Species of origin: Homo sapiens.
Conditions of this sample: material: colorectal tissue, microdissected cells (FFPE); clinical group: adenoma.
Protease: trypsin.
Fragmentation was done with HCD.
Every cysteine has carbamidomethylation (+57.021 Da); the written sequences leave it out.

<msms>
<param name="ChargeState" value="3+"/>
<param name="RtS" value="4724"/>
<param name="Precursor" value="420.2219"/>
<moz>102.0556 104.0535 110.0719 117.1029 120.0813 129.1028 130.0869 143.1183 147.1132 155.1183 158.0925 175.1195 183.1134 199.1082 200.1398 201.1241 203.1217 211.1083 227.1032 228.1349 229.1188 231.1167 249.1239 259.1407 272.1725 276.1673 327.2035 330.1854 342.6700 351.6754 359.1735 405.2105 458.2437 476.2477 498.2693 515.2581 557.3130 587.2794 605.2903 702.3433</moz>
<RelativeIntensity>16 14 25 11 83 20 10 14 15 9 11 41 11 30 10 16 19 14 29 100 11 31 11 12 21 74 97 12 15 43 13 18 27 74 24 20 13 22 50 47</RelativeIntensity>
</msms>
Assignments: 175.12 y1, 276.17 y2, 405.21 y3, 476.25 y4, 605.29 y5, 702.34 y6, 351.68 y6++, 228.13 b2, 327.20 b3, 458.24 b4, 557.31 b5, 158.09 y1-NH3, 259.14 y2-NH3, 587.28 y5-H2O, 342.67 y6-H2O++, 211.11 b2-NH3, 200.14 a2, 199.11 internal PE-CO, 203.12 internal VM-CO, 227.10 internal PE, 231.12 internal VM, 330.19 internal VMV, 359.17 internal QVM, 102.06 imm. E, 104.05 imm. M
Proposed sequence: VQVMVPEAETR
Chance of being right: 0.99
Alternative assignments: none found
Elemental formula: C53H91N15O18S; Error: +4.1 ppm; Share of listed intensity explained: 73%; Backbone bonds with an ion: 9 of 10; Neutral mass: 1257.644 Da; Residues whose order the peaks leave open: V1-Q2